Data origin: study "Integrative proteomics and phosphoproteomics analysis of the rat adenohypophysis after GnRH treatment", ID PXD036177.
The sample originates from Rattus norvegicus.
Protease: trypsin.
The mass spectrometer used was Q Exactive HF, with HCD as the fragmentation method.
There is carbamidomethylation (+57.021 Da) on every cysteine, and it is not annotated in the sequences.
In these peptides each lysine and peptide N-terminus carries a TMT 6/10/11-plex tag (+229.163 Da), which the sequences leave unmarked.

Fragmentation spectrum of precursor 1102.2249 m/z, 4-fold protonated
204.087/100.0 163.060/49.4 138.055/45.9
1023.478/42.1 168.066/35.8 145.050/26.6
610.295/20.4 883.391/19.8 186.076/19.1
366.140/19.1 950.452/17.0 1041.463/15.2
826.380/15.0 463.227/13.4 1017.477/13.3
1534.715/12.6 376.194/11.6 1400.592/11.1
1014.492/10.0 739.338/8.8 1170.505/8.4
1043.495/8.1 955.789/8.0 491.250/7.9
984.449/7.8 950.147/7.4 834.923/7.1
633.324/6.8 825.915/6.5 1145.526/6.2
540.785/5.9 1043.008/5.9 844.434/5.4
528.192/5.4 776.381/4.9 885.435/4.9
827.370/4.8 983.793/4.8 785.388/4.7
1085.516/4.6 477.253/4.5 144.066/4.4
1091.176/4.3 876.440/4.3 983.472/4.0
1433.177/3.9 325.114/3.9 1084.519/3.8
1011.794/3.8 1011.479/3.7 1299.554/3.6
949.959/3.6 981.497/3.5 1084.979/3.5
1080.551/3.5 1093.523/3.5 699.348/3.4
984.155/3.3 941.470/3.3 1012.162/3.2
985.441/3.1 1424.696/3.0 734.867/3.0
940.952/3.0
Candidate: MHQAFHVN[Glycan:HexNAc2Hex7]ATVTEEGTGSEFSGSGR - 90%
Modified residues: an N-glycan of composition HexNAc2Hex7 on N8
Chemical formula: C176[13C]4H282N37[15N]O87S
Monoisotopic mass: 4404.8636 Da
Error: +1.6 ppm
Bond coverage: 14 of 24
Precursor neutral mass: 4404.870 Da
Fragment matches: 138.055: oxonium HexNAc fragment; 144.066: oxonium HexNAc fragment; 168.066: oxonium HexNAc-2H2O; 186.076: oxonium HexNAc-H2O; 204.087: oxonium HexNAc; 366.140: oxonium HexHexNAc; 376.194: y(4); 463.227: y(5); 491.250: b(6)²⁺; 528.192: oxonium Hex2HexNAc; 540.785: b(7)²⁺; 610.295: y(6); 633.324: b(9)²⁺; 739.338: y(7); 827.370: y(17)-H2O²⁺; 844.434: b(5); 883.391: y(9); 941.470: b(15)²⁺; 955.789: Y0³⁺; 981.497: b(6); 983.472: b(16)-NH3²⁺; 984.449: y(10); 1023.478: Y1³⁺; 1041.463: y(11); 1080.551: b(7); 1091.176: Y2³⁺; 1170.505: y(12); 1299.554: y(13); 1400.592: y(14); 1433.177: Y0²⁺; 1534.715: Y1²⁺